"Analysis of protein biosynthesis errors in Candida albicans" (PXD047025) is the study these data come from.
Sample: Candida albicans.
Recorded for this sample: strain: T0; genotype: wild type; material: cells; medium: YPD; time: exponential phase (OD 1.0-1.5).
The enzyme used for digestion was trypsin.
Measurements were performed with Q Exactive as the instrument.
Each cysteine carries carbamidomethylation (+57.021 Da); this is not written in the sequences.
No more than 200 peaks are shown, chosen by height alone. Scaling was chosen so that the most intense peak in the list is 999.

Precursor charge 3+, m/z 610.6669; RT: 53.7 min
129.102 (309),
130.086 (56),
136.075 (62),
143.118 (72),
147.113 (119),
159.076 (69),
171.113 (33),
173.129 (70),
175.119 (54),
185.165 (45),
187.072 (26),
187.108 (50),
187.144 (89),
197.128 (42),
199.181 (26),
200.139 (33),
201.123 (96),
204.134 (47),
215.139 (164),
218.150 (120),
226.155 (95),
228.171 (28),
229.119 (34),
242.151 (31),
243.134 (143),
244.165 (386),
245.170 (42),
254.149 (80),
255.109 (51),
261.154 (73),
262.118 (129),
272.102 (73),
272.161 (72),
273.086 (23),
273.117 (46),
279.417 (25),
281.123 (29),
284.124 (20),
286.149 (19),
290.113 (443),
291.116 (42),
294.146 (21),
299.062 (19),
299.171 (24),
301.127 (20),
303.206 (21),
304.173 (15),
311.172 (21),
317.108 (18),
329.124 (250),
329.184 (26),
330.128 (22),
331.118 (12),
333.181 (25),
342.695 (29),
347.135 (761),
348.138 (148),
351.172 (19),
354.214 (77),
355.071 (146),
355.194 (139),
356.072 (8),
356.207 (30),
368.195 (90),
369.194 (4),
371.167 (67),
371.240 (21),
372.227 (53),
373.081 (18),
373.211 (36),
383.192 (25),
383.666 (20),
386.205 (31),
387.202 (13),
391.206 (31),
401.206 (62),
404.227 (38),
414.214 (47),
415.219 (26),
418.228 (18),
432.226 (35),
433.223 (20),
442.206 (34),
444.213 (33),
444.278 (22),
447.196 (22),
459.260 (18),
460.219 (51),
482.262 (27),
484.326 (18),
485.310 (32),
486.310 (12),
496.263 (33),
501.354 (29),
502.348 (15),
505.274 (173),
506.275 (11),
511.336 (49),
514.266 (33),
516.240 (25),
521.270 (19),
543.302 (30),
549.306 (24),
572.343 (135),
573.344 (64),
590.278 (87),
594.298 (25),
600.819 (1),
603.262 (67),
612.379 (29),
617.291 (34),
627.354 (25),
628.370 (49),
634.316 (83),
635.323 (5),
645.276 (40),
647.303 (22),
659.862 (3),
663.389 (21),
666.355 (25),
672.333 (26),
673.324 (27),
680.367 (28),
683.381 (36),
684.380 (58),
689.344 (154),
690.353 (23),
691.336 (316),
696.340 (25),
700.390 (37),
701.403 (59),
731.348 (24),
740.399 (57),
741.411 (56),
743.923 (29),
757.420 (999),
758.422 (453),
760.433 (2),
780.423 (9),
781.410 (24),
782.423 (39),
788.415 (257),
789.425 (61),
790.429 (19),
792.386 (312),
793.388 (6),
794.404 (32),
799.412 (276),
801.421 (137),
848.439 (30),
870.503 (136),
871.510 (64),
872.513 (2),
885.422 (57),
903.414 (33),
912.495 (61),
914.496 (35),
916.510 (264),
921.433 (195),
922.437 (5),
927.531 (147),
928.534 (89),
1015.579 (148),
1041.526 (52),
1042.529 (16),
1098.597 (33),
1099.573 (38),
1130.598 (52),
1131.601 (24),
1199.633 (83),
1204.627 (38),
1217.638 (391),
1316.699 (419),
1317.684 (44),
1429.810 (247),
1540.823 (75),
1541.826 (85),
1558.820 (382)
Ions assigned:
y12 1316.699
y11 1217.638
a3 244.165
y14 1558.820
y1-H2O 129.102
y8 916.510
y7 788.415
y13 1429.810
y6 689.344
y9 1015.579
y2 218.150
y1 147.113
y2-NH3 201.123
y5 590.278
y14-NH3 1541.826
y11-H2O 1199.633
b3-H2O 254.149
y14-H2O 1540.823
b3 272.161
b2 159.076
b4 401.206
y7+i 789.425
b14-H2O^2 740.399
y1-NH3 130.086
y10 1130.598
a3+i 245.170
b7 700.390
a4 373.211
b9 914.496
y2-H2O 200.139
y4-NH3 444.213
y7-NH3^2 386.205
internal IVSD 415.219
y3 333.181
b4-H2O 383.192
y10+i 1131.601
y6+i 690.353
y7+2i 790.429
y11-NH3^2 600.819
Ranked matches: {"GTIEIVSDVKVVEQDAK": "99%"}
Matched intensity: 32%
Backbone bonds with an ion: 14 of 16
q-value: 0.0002
Protein's organism: Candida albicans
Observed mass: 1828.979 Da
Order not fixed by the main ion series: G1-T2, E13-Q14